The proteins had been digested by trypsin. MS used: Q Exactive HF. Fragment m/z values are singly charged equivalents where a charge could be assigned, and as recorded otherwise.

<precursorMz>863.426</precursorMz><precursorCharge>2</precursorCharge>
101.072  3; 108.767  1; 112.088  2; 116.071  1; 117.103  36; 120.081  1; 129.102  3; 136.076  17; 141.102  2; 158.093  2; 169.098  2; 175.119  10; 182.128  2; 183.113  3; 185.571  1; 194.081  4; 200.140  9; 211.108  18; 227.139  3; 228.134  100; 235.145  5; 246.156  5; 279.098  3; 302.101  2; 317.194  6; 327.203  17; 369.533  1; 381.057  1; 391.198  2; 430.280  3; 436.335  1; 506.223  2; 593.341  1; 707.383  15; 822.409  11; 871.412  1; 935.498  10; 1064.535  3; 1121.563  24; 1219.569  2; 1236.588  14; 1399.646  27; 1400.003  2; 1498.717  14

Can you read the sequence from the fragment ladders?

A neutral mass of 1724.837 Da follows from the precursor at m/z 863.426 with charge 2+.

y ions read from the C-terminal end; the starting point is water plus a proton (19.018):
y1 175.119: +156.101 = R
y2 246.156: +71.037 = A
y3 317.194: +71.038 = A
y4 430.280: +113.086 = L/I
y5 593.341: +163.061 = Y
y6 707.383: +114.042 = N
y7 822.409: +115.026 = D
y8 935.498: +113.089 = L/I
y9 1064.535: +129.037 = E
y10 1121.563: +57.028 = G
y11 1236.588: +115.025 = D
y12 1399.646: +163.058 = Y
y13 1498.717: +99.071 = V
MH+ minus the last y ion: 227.13 = a gap, perhaps A + R, or L/I + N, or Q + V

From a start of one proton (1.007), the b ions read from the N-terminal end:
b2 228.134: +227.127 = a gap, perhaps A + R, or L/I + N, or Q + V
b3 327.203: +99.069 = V

Result: (227.127 Da)VYDGELDNYLAAR, incomplete where a mass is shown. L stands for leucine or isoleucine, which have the same mass.

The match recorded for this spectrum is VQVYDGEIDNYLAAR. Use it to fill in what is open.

Gap 227.127 -> VQ (227.127)
Total: 1724.837 Da calculated, 1724.837 Da from the precursor.

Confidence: very high, 99%
Annotated peaks: {"y1": 175.12, "y2": 246.16, "y3": 317.19, "y4": 430.28, "y5": 593.34, "y6": 707.38, "y7": 822.41, "y8": 935.50, "y9": 1064.54, "y10": 1121.56, "y11": 1236.59, "y12": 1399.65, "y13": 1498.72, "b2": 228.13, "b3": 327.20, "y1-17": 158.09, "y11-17": 1219.57, "b2-17": 211.11, "a2": 200.14, "internal-YD": 279.10, "internal-DGE": 302.10, "internal-QVY": 391.20, "internal-QVYD": 506.22, "imm Q": 101.07, "imm R-17": 112.09, "imm Y": 136.08}